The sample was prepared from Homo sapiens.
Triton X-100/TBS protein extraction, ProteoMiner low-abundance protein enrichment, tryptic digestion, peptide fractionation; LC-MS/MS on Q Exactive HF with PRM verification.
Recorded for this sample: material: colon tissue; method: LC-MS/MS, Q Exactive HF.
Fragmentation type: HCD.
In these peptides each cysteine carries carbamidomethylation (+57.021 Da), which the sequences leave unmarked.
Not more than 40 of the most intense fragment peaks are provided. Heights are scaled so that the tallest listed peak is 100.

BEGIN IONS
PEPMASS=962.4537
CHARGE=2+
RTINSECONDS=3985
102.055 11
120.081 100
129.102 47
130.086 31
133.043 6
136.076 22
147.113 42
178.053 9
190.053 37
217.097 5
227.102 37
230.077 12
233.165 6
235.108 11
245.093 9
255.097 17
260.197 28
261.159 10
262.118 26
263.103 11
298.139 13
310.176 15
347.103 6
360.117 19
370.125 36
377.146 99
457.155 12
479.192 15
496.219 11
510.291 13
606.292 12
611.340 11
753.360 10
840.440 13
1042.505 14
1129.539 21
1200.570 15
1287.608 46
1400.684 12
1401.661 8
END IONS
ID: FNDFLSASSDTQTSLYK
Match confidence: near certain, 99%
Mass error: +1.6 ppm
Matched intensity: 69%
Cleavages seen: 12 of 16
Protein match: Hydroxymethylglutaryl-CoA synthase, mitochondrial (HMGCS2, P54868)
Location: 317-333
Observed mass: 1922.893 Da
Order not fixed by the main ion series: F1-N2, S9-D10, T11-Q12, S14-L15
Ion assignments: imm(F) (120.08), y(1)-H2O (129.10), y(1)-NH3 (130.09), imm(Y) (136.08), y(1) (147.11), int ND (230.08), int FL-CO (233.17), int DF-CO (235.11), b(2)-NH3 (245.09), int FL (261.16), b(2) (262.12), int DF (263.10), y(2) (310.18), b(3)-NH3 (360.12), b(3) (377.15), y(4) (510.29), y(5) (611.34), y(7) (840.44), y(9) (1042.51), y(10) (1129.54), y(11) (1200.57), y(12) (1287.61), y(13) (1400.68)